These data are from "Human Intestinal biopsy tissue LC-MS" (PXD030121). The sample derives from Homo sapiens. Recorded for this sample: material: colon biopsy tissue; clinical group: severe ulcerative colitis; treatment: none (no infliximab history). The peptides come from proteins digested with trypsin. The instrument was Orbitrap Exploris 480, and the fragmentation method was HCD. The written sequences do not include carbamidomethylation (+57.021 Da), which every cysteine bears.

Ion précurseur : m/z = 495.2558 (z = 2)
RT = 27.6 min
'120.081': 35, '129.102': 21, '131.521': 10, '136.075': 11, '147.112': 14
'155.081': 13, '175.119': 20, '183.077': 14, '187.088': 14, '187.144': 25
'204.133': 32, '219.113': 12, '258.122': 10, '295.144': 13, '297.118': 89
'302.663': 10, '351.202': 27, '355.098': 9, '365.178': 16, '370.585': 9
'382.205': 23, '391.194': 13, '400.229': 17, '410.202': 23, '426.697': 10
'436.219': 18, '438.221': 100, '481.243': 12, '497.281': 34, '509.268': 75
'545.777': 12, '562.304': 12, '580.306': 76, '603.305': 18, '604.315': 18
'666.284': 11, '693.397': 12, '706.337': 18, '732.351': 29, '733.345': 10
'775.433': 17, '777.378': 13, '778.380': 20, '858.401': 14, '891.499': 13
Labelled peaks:
147.112: y1 +K
204.133: y2 +G
351.202: y3 +F
509.268: y5 +AS
580.306: y6 +A
693.397: y7 +L
183.077: b2 +(pyro)-EA
297.118: b3 +N
410.202: b4 +L
481.243: b5 +A
129.102: y1-18
562.304: y6-18
155.081: a2
382.205: a4
120.081: F immonium
Putative IDs:
- (pyro)-EANLAASFGK [75%]
Measured neutral mass: 988.497 Da